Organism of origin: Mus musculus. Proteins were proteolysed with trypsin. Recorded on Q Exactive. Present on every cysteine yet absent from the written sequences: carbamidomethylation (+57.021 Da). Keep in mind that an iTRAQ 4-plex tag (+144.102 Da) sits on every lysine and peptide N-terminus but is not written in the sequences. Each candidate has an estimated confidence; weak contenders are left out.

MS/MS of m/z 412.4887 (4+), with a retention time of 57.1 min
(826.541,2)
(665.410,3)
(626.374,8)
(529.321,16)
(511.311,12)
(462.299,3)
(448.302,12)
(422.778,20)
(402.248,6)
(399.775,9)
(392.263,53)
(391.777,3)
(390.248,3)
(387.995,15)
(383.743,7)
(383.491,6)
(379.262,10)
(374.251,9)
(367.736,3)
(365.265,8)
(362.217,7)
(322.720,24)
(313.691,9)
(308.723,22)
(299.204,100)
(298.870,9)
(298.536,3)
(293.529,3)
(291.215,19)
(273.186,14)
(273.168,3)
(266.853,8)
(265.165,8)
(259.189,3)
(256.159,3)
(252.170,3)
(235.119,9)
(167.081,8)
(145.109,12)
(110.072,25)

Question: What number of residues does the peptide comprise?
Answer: 10 residues.

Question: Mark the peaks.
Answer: 291.215 (y1), 392.263 (y2), 529.321 (y3), 265.165 (y3++), 626.374 (y4), 313.691 (y4++), 362.217 (y5++), 273.168 (b1), 273.186 (b2++), 322.720 (b3++), 379.262 (b4++), 374.251 (y2-H2O), 511.311 (y3-H2O), 256.159 (y3-H2O++), 826.541 (b5-H3PO4), 462.299 (b6-H3PO4++), 387.995 (precursor-H3PO4++++), 235.119 (internal PH), 110.072 (H immonium), 145.109 (cleaved tag)

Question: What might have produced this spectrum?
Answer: QKVLS(ph)PPHTK [99%]

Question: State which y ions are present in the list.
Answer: y1, y2, y3, y4 and y5.